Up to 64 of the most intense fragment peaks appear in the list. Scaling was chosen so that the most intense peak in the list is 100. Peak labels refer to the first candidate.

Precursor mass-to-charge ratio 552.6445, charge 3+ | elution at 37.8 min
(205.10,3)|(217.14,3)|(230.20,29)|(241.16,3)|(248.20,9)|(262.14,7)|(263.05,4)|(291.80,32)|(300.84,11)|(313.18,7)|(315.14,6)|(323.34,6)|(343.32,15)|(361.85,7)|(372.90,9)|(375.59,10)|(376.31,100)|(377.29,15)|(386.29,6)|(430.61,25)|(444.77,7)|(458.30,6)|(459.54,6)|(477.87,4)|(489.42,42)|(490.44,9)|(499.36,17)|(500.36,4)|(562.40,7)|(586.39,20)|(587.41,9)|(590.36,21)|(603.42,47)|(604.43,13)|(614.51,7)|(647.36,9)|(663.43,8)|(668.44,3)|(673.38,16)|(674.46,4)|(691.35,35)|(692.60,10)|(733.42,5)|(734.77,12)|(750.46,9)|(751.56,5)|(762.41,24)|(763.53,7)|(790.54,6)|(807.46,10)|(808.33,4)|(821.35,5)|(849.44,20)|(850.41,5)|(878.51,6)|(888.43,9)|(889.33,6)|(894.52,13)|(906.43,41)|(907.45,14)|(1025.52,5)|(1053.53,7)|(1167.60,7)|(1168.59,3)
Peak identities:
376.31: y1 +K[TMT6plex]
489.42: y2 +I
603.42: y3 +N
750.46: y4 +F
807.46: y5 +G
894.52: y6 +S
343.32: b1 +[TMT6plex]-L
590.36: b3 +SC[Carbamidomethyl]
691.35: b4 +T
762.41: b5 +A
849.44: b6 +S
906.43: b7 +G
1053.53: b8 +F
1167.60: b9 +N
586.39: y3-NH3
733.42: y4-NH3
673.38: b4-H2O
372.90: b5-H2O(2+)
888.43: b7-H2O
444.77: b7-H2O(2+)
562.40: a3
663.43: a4
377.29: y1 13C
490.44: y2 13C
587.41: y3-NH3 13C
604.43: y3 13C
674.46: b4-H2O 13C
751.56: y4 13C
763.53: b5 13C
808.33: y5 13C
850.41: b6 13C
889.33: b7-H2O 13C
907.45: b7 13C
1168.59: b9 13C
Interpretation: [TMT6plex]-LSC[Carbamidomethyl]TASGFNIK[TMT6plex]
Confidence: very strong, 99%
Modified residues: a TMT 6/10/11-plex tag on the N-terminus, carbamidomethylation on C3 and a TMT 6/10/11-plex tag on K11; Chemical formula: C67[13C]8H124N16[15N]2O21S; Precursor mass error: -0.1 ppm; Share of listed intensity explained: 68%; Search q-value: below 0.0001

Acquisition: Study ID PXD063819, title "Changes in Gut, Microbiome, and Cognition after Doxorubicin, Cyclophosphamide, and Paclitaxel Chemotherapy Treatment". This sample is of Mus musculus origin. The digestion used trypsin. MS used: Orbitrap Eclipse. Fragment masses are of low resolution, good to about 0.5 m/z.